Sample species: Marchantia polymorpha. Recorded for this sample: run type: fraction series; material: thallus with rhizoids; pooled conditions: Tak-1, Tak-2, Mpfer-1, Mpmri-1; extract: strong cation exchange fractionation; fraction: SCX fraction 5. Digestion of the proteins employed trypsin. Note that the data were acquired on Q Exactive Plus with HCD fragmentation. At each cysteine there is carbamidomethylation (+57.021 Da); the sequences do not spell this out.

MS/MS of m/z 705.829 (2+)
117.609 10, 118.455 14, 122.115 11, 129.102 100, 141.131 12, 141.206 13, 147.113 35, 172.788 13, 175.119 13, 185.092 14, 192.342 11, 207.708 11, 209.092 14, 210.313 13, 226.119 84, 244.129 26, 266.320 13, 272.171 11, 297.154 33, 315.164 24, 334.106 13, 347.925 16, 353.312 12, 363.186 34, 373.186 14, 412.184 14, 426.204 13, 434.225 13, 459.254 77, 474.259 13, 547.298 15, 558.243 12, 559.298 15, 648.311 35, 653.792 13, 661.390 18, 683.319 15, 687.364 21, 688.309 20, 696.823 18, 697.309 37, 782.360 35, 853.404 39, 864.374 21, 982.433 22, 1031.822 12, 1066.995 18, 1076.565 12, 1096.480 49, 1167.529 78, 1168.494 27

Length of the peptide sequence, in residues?
The peptide has 13 residues.

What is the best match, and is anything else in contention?
DKANEASNFASEK
Probability correct: 0.99

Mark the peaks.
y1-18: 129.102
y1: 147.113
b2-18: 226.119
b2: 244.129
b3-18: 297.154
b3: 315.164
y3: 363.186
b4-17: 412.184
y4: 434.225
b5: 558.243
y12^2+: 648.311
precursor-18^2+: 696.823
precursor-17^2+: 697.309
y7: 782.360
y8: 853.404
y9: 982.433
y10: 1096.480
y11: 1167.529

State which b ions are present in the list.
b2, b3 and b5.

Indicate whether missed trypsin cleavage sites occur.
1: after K2.